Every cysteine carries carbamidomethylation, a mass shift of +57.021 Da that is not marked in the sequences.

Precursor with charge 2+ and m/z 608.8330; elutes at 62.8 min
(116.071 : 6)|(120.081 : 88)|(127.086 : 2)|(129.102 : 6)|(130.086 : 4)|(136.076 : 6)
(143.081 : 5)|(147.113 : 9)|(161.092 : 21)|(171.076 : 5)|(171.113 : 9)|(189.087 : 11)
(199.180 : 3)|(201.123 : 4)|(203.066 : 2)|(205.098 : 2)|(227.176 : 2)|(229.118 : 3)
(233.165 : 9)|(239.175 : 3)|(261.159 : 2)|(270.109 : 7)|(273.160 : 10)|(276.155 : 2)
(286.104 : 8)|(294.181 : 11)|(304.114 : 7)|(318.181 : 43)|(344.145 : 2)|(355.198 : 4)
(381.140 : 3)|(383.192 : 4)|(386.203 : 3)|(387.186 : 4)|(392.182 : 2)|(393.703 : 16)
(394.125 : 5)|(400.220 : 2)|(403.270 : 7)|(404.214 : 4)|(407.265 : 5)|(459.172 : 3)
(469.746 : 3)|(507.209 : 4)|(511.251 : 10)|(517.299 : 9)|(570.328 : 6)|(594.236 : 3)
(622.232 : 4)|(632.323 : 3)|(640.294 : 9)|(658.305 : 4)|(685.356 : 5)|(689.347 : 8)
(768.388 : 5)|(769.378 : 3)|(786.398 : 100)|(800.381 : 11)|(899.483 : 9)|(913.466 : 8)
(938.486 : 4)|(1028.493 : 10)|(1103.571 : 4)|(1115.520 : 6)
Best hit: LGFLPGDLQEK
How sure: secure
Close rivals: none
Modified residues: none | Elemental formula: C56H89N13O17 | Intensity explained: 65% | Bond coverage: 10 of 10 | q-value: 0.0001 | From protein: PhoH-like protein (GQ588_03310, A0A857DGU7) | Position in protein: 173-183 | Observed mass: 1215.651 Da | Order not fixed by the main ion series: none
Identified fragments: Imm-F (120.081), y1-H2O (129.102), y1-NH3 (130.086), y1 (147.113), b2 (171.113), internal-DL-CO (201.123), internal-GF (205.098), internal-DL (229.118), internal-FL-CO (233.165), internal-FL (261.159), internal-PGD (270.109), y2 (276.155), b3 (318.181), internal-LPGD (383.192), y3-H2O (386.203), y3-NH3 (387.186), y7(2+) (393.703), y3 (404.214), internal-PGDLQ (511.251), y4 (517.299), y5 (632.323), internal-PGDLQE (640.294), y6 (689.347), y7-H2O (768.388), y7-NH3 (769.378), y7 (786.398), y8 (899.483), y10 (1103.571)
Probable second peptide in the scan: TSDLDDYLFK, charge 2, m/z 608.79; its peaks: b2 (189.087), y2 (294.181), b3 (304.114), y3 (407.265), y4 (570.328), y5 (685.356), y6 (800.381), y7 (913.466), y8 (1028.493), y9 (1115.520)

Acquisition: The sample originates from Dehalobacter restrictus. Cell-free extracts and soluble and membrane fractions from cultures grown on H2 with tetrachloroethene were analysed by discovery shotgun proteomics. These runs guided peptide selection for a targeted, heavy-peptide quantification. The protease used was trypsin. Instrument used: Orbitrap Exploris 480. Fragmentation used: HCD.